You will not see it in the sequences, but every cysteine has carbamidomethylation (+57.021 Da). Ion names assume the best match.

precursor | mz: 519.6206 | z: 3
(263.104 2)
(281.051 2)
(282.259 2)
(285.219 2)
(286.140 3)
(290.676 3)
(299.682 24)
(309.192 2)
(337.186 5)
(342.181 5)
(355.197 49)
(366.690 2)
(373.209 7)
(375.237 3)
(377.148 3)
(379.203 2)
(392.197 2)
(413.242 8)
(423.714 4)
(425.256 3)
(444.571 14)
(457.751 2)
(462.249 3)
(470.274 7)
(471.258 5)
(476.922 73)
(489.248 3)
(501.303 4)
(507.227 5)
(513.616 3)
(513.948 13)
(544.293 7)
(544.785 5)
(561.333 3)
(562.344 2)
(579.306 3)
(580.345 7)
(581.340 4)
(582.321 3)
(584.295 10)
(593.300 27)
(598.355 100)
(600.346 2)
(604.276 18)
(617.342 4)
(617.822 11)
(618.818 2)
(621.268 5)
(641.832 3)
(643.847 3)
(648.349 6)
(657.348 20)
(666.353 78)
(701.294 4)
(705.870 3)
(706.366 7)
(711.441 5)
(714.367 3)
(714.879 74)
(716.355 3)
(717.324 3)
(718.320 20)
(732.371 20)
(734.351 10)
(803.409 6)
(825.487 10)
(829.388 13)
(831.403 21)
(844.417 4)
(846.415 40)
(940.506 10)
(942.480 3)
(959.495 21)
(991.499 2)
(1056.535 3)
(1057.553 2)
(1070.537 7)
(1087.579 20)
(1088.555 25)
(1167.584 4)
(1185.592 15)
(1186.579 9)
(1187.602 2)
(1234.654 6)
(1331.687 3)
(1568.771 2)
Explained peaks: 373.21: y3+ +EPK; 501.30: y4+ +K; 598.36: y5+ +P; 299.68: y5++; 711.44: y6+ +L; 825.49: y7+ +N; 413.24: y7++; 940.51: y8+ +D; 1087.58: y9+ +F; 544.29: y9++; 1234.65: y10+ +F; 617.82: y10++; 1331.69: y11+ +P; 666.35: y11++; 444.57: y11+++; 714.88: y12++ +P; 476.92: y12+++; 470.27: b4+; 617.34: b5+ +F; 732.37: b6+ +D; 366.69: b6++; 846.42: b7+ +N; 423.71: b7++; 959.50: b8+ +L; 1056.54: b9+ +P; 657.35: b11++ +KE; 705.87: b12++ +P; 355.20: y3-H2O+; 580.35: y5-H2O+; 581.34: y5-NH3+; 290.68: y5-H2O++; 462.25: y8-NH3++; 1070.54: y9-NH3+; 706.37: y12-NH3++; 714.37: b6-H2O+; 829.39: b7-NH3+; 942.48: b8-NH3+; 648.35: b11-H2O++; 513.62: precursor-H2O+++; 513.95: precursor-NH3+++; 263.10: internal FD; 342.18: internal PPF; 377.15: internal FDN; 392.20: internal PFF; 489.25: internal PPFF; 507.23: internal PFFD; 604.28: internal PPFFD; 621.27: internal PFFDN; 718.32: internal PPFFDN; 734.35: internal PFFDNL
Candidates, best first: {"KPPFFDNLPKEPK": "99%"}
Molecular formula: C75H113N17O19
Matched intensity: 80%
Bonds covered: 12 of 12
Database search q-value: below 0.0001
Protein: Aconitate hydratase (acnA, A0A7Y4IGI1)
Position in protein: 660-672
Precursor neutral mass: 1555.840 Da
Order taken from the database: none

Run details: The sample under study is from Myxococcus xanthus. Experimental condition: material: cells; treatment: biotin 100 µM and cephalexin 35 µg/ml; time: 4 h; medium: 1% CTT liquid medium; extract: streptavidin enrichment of biotinylated proteins, on-bead tryptic digest. Protease: trypsin. The measurements used Orbitrap Exploris 480 as the mass spectrometer and HCD for fragmentation.